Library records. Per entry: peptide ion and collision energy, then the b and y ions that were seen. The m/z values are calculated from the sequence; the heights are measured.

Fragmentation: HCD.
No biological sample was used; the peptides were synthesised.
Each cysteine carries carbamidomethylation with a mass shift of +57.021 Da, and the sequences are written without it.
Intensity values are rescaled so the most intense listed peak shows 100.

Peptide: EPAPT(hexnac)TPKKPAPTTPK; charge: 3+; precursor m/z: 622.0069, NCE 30
{227.103, 8} b2+,
{244.166, 81} y2+,
{345.213, 10} y3+,
{356.205, 19} y7++,
{532.827, 31} y10++,
{543.314, 60} y5+,
{583.351, 18} y11++,
{711.404, 100} y7+,
{735.414, 7} y12++,
{783.940, 34} y13++,
{819.459, 8} y14++,
{839.499, 20} y8+,
{1064.646, 50} y10+

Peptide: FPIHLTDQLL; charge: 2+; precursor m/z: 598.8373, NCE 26
{132.102, 13} y1+,
{245.128, 2} b2+,
{245.186, 24} y2+,
{412.719, 2} b7++,
{476.748, 51} b8++,
{495.271, 3} b4+,
{525.303, 3} y9++,
{533.290, 19} b9++,
{608.355, 6} b5+,
{709.403, 6} b6+,
{824.430, 11} b7+,
{952.489, 100} b8+,
{1065.573, 28} b9+

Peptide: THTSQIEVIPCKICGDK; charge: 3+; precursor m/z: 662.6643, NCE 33
{147.113, 6} y1+,
{239.114, 31} b2+,
{262.140, 2} y2+,
{278.130, 2} b5++,
{319.161, 4} y3+,
{334.672, 4} b6++,
{340.162, 6} b3+,
{399.193, 12} b7++,
{440.704, 4} y7++,
{479.192, 18} y4+,
{489.231, 50} y8++,
{545.773, 4} y9++,
{555.252, 20} b5+,
{592.276, 12} y5+,
{668.336, 19} b6+,
{720.371, 11} y6+,
{797.379, 50} b7+,
{874.440, 5} y15++,
{880.402, 13} y7+,
{896.447, 32} b8+,
{977.454, 100} y8+,
{1009.531, 5} b9+,
{1090.538, 9} y9+,
{1189.607, 4} y10+,
{1318.649, 3} y11+

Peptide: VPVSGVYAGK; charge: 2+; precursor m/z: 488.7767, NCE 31
{147.113, 3} y1+,
{197.128, 38} b2+,
{204.134, 8} y2+,
{275.171, 10} y3+,
{296.197, 2} b3+,
{341.182, 2} y7++,
{383.229, 1} b4+,
{438.235, 14} y4+,
{439.243, 84} y9++,
{440.250, 4} b5+,
{537.303, 3} y5+,
{594.325, 12} y6+,
{681.357, 100} y7+,
{780.425, 45} y8+,
{877.478, 19} y9+

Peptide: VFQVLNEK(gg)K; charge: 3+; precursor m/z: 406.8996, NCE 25
{147.113, 11} y1+,
{247.144, 44} b2+,
{316.672, 5} y4++,
{373.214, 15} y5++,
{375.203, 85} b3+,
{389.251, 33} y2+,
{422.748, 10} y6++,
{474.271, 38} b4+,
{486.777, 9} y7++,
{518.293, 33} y3+,
{560.311, 25} y8++,
{587.355, 5} b5+,
{632.336, 100} y4+,
{745.420, 76} y5+,
{844.489, 51} y6+

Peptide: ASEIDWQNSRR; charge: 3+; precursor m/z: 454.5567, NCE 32
{159.076, 12} b2+,
{175.119, 12} y1+,
{266.651, 1} y4++,
{288.119, 3} b3+,
{330.680, 5} y5++,
{418.252, 1} y3+,
{423.720, 100} y6++,
{481.234, 43} y7++,
{532.295, 2} y4+,
{537.776, 57} y8++,
{602.297, 55} y9++,
{645.813, 52} y10++,
{660.354, 1} y5+

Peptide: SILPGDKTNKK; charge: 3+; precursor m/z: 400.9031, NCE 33
{147.113, 14} y1+,
{201.123, 25} b2+,
{275.208, 3} y2+,
{389.251, 4} y3+,
{395.725, 7} y7++,
{444.251, 100} y8++,
{490.298, 8} y4+,
{500.793, 12} y9++,
{618.393, 8} y5+,
{733.420, 6} y6+,
{790.442, 29} y7+,
{887.495, 13} y8+